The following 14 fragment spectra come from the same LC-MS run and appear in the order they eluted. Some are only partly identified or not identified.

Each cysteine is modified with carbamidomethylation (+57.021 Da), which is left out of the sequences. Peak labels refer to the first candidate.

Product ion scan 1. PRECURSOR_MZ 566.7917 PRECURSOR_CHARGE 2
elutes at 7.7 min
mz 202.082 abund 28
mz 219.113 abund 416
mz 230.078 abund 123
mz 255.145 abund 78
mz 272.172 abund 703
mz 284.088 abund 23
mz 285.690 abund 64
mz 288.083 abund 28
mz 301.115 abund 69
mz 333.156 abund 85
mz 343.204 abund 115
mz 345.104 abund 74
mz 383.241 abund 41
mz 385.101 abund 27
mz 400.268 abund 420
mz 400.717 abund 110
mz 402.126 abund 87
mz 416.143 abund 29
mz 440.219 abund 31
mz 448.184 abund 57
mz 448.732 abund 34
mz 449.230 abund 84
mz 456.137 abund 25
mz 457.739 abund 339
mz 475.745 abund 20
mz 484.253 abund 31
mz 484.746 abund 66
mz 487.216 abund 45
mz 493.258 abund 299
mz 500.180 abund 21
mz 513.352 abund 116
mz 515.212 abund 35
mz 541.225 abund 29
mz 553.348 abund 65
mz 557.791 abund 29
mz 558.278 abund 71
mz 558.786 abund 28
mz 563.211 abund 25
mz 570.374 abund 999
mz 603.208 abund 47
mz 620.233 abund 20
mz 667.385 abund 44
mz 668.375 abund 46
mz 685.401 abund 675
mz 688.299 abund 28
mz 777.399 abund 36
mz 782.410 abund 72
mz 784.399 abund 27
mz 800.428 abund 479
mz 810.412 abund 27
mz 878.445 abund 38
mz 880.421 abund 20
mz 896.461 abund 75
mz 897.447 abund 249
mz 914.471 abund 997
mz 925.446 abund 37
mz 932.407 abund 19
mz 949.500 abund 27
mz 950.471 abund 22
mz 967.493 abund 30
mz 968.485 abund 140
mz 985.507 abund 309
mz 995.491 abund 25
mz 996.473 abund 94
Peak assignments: no assignments
Suggested sequence: unassigned

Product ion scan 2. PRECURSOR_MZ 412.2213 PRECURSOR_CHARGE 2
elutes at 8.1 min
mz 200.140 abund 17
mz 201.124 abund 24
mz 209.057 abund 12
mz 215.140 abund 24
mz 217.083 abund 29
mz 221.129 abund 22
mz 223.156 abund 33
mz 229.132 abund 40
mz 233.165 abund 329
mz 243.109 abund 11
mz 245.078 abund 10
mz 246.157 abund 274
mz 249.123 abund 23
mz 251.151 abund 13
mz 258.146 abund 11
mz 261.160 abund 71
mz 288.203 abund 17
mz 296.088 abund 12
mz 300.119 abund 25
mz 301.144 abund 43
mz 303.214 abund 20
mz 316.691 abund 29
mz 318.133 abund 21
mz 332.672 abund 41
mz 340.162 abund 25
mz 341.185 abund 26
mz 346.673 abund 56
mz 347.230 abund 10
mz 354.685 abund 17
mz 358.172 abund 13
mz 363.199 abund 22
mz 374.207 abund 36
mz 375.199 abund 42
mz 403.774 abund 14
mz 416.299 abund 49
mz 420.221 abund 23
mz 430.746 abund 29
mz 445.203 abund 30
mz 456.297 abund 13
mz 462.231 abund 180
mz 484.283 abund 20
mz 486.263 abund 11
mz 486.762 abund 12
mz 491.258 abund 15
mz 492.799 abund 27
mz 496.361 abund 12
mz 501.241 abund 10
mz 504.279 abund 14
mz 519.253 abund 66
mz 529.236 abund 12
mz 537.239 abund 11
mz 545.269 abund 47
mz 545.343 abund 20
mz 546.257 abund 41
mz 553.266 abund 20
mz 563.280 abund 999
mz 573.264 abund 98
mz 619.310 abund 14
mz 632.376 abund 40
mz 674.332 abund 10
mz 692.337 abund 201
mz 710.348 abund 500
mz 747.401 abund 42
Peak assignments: 246.157: y(2) +AR, 375.199: y(3) +E, 462.231: y(4) +S, 563.280: y(5) +T, 710.348: y(6) +F, 261.160: b(2) +IF, 229.132: y(2)-NH3, 358.172: y(3)-NH3, 445.203: y(4)-NH3, 545.269: y(5)-H2O, 546.257: y(5)-NH3, 692.337: y(6)-H2O, 346.673: y(6)-H2O(2+), 233.165: a(2), 217.083: internal SE, 221.129: internal FT-CO, 249.123: internal FT, 300.119: internal TSE-H2O, 318.133: internal TSE
Suggested sequence: IFTSEAR
Confidence: fairly high
Chemical formula: C36H58N10O12

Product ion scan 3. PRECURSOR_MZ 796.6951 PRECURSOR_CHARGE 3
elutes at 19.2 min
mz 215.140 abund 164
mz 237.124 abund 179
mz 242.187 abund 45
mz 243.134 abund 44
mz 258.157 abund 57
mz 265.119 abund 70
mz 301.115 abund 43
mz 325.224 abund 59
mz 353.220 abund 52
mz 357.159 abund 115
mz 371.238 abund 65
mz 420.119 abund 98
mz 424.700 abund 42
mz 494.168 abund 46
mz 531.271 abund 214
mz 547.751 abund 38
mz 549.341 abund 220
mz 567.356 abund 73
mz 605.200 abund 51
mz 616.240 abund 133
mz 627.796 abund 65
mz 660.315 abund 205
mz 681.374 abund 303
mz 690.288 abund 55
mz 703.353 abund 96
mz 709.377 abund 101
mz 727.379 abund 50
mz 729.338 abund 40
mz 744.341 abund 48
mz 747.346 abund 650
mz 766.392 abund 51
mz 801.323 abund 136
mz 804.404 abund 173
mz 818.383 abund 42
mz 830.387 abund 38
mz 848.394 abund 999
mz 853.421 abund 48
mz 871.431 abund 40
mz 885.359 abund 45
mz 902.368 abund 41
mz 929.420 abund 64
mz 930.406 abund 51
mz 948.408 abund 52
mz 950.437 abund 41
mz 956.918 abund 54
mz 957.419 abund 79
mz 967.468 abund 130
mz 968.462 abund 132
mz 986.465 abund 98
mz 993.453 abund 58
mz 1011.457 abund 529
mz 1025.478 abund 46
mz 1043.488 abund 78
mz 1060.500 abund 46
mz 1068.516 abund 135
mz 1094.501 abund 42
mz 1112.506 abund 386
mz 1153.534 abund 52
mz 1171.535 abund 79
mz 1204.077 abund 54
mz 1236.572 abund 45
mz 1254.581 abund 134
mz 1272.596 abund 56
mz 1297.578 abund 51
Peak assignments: no assignments
Suggested sequence: none found

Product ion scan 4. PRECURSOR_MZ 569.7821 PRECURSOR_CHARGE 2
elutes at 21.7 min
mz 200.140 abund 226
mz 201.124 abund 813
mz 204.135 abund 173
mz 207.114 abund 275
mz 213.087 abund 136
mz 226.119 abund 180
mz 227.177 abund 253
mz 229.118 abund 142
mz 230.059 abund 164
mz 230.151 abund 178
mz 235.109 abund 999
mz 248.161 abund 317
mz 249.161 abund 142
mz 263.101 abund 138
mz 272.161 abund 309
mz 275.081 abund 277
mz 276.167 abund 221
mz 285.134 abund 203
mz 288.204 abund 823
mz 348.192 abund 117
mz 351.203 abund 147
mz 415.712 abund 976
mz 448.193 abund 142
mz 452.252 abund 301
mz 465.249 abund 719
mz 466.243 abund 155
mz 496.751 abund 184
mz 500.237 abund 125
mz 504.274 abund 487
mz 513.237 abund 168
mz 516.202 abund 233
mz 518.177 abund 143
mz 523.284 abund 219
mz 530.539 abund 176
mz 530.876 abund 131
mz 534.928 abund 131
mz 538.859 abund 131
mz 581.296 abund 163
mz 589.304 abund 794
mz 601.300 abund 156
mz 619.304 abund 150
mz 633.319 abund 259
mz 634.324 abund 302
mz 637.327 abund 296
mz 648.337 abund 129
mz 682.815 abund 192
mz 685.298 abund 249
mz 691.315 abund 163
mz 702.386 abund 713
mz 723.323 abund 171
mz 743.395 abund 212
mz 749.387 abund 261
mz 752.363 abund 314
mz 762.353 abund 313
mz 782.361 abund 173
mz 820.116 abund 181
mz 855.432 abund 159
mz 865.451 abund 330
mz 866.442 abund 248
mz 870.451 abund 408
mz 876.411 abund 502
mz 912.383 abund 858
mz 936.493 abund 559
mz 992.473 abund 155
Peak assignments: 248.161: y(2) +TK, 452.252: y(4) +GF, 523.284: y(5) +A, 637.327: y(6) +N, 752.363: y(7) +D, 912.383: y(8) +C, 513.237: y(9)(2+) +L, 227.177: b(2) +LL, 230.151: y(2)-H2O, 448.193: y(8)-NH3(2+)
Suggested sequence: LLCDNAGFTK
Confidence: fairly high
Chemical formula: C49H79N13O16S

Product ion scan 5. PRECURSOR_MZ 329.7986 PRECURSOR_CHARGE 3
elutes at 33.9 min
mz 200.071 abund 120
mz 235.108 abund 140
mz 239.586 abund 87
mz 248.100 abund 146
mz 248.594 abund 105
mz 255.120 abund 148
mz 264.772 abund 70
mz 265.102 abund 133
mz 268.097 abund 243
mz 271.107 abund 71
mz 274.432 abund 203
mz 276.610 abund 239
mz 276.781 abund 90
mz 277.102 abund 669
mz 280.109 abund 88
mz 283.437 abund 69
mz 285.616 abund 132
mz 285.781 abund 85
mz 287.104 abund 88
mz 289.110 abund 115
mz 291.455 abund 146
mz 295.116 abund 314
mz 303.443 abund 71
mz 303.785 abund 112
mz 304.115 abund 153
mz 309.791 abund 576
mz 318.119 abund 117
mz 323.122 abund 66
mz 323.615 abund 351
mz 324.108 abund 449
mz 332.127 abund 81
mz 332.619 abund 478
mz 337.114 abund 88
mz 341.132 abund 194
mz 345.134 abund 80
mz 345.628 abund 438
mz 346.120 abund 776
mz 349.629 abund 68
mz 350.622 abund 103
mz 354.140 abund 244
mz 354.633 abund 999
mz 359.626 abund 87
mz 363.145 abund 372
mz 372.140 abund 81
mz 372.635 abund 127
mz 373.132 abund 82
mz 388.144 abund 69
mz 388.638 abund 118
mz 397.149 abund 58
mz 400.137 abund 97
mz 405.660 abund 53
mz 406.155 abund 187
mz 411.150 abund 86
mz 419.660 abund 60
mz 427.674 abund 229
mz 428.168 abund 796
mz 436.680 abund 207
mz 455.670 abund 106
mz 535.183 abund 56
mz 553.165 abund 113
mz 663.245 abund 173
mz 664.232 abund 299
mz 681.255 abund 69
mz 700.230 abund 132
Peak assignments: no assignments
Suggested sequence: no reliable match

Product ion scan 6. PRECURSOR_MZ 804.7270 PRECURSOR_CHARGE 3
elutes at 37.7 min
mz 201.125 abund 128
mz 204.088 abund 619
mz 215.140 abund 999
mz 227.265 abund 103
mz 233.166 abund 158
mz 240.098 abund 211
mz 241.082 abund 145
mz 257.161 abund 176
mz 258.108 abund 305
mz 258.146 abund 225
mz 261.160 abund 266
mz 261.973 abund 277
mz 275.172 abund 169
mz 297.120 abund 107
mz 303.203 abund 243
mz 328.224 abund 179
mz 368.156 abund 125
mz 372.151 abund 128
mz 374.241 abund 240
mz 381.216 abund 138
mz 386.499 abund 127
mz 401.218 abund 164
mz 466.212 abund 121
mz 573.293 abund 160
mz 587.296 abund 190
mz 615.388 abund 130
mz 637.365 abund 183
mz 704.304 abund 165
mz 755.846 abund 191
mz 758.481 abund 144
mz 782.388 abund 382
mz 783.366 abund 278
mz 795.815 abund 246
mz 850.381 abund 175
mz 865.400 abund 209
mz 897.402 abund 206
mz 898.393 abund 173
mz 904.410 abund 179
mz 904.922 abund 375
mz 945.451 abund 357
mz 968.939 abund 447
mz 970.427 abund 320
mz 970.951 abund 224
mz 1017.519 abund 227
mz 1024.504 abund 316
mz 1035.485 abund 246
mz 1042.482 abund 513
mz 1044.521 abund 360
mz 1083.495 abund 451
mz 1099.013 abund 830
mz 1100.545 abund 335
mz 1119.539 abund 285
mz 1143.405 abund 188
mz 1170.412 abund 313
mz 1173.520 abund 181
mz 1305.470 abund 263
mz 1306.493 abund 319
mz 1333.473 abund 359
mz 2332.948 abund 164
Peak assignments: no assignments
Suggested sequence: none found

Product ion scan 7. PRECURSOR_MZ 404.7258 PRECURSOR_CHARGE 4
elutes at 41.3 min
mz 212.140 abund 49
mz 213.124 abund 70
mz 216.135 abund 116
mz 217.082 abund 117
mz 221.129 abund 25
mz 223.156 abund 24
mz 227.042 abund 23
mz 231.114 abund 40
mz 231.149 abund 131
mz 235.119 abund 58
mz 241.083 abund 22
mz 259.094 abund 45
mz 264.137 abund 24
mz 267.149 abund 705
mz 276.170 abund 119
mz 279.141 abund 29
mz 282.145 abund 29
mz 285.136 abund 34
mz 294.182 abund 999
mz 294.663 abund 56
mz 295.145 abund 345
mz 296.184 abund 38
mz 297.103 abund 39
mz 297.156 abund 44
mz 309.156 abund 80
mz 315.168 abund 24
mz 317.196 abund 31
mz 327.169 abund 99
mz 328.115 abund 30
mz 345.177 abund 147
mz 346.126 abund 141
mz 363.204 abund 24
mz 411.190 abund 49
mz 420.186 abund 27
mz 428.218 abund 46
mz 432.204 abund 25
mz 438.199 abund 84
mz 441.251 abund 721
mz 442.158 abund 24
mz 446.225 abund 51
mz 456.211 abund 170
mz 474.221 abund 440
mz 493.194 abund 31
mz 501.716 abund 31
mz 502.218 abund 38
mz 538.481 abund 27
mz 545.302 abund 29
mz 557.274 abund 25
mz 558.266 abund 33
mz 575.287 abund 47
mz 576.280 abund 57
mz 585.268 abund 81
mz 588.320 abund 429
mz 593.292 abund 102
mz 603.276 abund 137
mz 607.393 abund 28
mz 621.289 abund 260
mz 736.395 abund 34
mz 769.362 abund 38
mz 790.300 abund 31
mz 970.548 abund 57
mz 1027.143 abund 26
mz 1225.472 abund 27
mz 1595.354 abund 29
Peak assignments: no assignments
Suggested sequence: not identified

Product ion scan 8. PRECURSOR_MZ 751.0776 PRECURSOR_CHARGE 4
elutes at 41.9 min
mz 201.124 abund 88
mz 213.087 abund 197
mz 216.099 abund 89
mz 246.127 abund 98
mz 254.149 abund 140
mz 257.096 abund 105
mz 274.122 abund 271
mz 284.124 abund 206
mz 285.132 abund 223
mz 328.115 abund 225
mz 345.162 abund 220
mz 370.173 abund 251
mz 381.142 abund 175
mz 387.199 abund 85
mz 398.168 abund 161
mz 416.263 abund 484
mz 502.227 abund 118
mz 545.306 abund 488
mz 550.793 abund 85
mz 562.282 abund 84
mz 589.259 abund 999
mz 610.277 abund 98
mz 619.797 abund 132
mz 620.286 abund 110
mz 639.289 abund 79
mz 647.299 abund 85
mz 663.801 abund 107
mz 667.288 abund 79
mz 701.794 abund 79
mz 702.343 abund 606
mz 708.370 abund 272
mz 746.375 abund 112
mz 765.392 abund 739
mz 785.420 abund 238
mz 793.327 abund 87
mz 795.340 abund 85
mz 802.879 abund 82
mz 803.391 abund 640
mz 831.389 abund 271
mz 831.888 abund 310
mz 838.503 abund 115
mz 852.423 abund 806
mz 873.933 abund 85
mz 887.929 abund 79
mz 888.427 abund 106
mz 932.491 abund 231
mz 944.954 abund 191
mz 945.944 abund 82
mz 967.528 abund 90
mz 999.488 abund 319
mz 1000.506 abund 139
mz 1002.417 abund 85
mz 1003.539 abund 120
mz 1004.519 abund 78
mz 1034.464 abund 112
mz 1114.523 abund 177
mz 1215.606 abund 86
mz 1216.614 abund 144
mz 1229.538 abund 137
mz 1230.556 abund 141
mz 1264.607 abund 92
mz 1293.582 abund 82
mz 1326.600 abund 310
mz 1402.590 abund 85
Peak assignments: no assignments
Suggested sequence: unidentified

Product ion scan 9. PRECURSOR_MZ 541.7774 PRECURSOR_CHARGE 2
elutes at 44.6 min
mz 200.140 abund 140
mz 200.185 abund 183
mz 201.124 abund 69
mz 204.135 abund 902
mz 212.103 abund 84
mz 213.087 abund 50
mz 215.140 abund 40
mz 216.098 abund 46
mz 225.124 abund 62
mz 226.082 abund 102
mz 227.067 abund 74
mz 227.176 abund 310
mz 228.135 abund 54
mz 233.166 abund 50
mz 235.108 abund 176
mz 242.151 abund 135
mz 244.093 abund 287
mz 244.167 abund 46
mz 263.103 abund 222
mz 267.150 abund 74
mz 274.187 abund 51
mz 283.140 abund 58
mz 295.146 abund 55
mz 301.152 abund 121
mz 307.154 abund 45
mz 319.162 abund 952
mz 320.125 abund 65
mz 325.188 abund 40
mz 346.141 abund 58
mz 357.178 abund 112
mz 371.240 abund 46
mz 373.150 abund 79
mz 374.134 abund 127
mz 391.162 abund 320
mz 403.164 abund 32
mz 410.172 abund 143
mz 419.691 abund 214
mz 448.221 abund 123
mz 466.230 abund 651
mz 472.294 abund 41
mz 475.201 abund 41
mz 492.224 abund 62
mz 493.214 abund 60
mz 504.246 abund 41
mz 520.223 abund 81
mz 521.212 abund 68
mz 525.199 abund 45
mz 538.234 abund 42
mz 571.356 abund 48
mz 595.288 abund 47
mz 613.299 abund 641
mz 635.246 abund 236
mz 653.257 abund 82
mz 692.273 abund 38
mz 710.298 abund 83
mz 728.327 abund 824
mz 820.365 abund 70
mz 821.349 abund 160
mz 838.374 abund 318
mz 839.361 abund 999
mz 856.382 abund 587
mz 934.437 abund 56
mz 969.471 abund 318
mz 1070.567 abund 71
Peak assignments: no assignments
Suggested sequence: unassigned

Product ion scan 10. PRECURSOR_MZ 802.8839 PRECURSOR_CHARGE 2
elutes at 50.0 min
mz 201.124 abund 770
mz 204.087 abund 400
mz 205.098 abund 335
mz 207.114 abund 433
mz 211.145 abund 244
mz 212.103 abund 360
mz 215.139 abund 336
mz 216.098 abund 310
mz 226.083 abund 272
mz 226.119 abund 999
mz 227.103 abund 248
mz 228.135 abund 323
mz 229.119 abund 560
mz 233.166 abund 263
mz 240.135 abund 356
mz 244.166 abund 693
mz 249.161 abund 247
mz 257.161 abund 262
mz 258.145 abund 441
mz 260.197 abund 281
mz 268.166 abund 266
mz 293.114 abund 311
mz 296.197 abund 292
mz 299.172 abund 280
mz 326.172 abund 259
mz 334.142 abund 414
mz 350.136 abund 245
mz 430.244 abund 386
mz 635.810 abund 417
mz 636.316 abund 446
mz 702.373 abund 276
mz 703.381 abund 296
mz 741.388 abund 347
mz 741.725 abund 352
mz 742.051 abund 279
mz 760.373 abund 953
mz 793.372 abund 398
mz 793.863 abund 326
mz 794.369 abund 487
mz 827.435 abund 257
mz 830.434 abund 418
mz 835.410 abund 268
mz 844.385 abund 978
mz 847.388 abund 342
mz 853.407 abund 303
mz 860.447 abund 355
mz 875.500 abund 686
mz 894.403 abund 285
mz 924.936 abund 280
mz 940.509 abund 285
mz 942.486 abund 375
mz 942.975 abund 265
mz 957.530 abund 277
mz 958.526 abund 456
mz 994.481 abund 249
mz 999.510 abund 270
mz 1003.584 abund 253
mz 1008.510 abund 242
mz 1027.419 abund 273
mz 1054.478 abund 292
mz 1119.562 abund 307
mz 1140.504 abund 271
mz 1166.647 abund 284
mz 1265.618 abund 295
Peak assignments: no assignments
Suggested sequence: no peptide assigned

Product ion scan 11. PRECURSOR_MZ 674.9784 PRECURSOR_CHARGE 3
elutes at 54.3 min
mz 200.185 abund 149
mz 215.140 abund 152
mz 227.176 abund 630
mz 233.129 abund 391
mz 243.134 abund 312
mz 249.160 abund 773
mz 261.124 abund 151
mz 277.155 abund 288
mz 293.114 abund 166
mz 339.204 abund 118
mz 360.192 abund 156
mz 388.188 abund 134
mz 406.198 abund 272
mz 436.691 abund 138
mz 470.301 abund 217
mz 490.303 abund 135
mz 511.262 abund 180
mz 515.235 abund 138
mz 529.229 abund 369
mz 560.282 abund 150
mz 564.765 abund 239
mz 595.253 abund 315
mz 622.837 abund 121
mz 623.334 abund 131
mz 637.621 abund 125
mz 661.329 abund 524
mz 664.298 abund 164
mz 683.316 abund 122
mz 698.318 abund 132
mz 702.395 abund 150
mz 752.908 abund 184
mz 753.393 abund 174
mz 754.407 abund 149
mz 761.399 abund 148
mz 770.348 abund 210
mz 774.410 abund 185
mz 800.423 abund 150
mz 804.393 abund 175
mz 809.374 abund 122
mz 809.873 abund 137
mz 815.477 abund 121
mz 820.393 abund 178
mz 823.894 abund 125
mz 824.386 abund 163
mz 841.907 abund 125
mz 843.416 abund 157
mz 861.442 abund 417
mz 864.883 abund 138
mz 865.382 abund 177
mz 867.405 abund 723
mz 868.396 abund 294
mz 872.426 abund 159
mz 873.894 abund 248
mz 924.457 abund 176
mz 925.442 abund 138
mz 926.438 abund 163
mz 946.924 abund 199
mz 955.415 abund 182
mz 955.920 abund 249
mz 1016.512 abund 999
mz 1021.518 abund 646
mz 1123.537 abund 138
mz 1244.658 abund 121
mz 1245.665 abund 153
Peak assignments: no assignments
Suggested sequence: no confident match
A peptide near this m/z would explain some peaks: IEQNVAVFDFSLTQQER, 3+, precursor 675.34. Ions: 243.134: b(2), 560.282: y(4), 661.329: y(5), 754.407: b(7), 774.410: y(6), 861.442: y(7), 1123.537: y(9)

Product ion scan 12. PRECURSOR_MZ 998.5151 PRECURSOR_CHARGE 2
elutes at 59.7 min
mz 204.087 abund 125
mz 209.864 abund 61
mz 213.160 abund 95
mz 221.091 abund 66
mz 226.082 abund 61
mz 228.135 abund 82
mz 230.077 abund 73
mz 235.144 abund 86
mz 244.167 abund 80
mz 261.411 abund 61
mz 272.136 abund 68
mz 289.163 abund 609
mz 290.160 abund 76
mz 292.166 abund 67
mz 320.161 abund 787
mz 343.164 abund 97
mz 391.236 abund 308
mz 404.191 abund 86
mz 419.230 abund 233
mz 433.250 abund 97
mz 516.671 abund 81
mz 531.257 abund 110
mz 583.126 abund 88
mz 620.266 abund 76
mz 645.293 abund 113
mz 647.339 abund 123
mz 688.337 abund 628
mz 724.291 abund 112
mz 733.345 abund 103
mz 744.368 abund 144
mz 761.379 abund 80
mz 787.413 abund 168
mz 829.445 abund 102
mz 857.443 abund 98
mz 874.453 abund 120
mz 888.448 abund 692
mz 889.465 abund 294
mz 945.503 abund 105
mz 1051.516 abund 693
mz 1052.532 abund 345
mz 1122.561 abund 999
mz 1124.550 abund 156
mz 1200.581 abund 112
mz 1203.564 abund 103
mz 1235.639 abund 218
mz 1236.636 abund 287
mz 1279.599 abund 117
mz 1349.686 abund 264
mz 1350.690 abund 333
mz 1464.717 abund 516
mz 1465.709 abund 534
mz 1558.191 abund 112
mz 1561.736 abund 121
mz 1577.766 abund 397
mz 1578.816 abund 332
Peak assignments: no assignments
Suggested sequence: no peptide assigned

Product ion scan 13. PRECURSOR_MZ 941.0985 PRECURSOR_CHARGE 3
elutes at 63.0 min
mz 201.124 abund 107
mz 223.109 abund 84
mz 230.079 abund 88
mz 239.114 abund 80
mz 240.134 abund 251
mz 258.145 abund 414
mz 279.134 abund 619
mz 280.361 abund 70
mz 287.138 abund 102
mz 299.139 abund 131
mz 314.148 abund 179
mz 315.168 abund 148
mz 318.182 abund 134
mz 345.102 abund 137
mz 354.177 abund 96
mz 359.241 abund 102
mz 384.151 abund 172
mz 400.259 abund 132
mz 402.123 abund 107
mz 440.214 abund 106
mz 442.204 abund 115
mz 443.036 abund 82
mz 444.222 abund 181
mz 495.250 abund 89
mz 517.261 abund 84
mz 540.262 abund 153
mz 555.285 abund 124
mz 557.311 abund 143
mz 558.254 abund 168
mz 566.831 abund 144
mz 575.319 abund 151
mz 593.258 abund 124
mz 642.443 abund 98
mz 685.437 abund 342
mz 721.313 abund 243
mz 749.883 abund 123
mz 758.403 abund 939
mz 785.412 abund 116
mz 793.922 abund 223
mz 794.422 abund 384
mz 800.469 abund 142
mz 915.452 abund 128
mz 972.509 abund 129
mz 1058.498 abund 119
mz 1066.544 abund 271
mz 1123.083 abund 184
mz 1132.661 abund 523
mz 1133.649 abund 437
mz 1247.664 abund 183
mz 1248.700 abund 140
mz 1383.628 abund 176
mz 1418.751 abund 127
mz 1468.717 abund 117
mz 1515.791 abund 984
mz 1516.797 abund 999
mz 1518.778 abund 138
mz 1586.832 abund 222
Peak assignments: no assignments
Suggested sequence: unassigned

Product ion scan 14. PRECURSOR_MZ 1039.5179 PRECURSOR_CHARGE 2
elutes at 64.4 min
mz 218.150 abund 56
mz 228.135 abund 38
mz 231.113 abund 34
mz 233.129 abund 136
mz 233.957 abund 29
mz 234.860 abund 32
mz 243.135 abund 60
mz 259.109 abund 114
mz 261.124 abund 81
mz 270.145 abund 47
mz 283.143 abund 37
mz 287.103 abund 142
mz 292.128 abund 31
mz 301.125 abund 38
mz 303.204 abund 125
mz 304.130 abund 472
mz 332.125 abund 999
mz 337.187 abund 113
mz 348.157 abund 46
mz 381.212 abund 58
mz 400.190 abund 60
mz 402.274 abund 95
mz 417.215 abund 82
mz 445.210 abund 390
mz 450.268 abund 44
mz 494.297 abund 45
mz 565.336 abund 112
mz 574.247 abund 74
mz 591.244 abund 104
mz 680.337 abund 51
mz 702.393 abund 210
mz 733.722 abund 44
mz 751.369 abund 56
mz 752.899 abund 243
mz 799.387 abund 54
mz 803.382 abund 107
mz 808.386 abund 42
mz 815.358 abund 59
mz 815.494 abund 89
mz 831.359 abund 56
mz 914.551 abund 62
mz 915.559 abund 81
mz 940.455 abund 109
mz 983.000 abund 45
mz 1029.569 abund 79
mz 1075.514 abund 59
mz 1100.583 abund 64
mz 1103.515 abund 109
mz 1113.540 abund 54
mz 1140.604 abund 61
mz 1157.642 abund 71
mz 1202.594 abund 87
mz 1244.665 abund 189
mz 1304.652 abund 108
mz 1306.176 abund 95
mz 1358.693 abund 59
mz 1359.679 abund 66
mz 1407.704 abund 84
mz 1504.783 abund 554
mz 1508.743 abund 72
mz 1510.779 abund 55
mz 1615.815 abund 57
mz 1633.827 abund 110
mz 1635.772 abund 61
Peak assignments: no assignments
Suggested sequence: not identified

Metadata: organism=Galleria mellonella. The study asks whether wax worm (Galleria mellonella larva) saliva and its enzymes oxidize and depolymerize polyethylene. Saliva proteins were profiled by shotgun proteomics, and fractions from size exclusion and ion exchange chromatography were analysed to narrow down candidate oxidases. Conditions of this sample: material: saliva; time: larva; medium: beeswax. Enzyme: trypsin. Instrument = Q Exactive HF.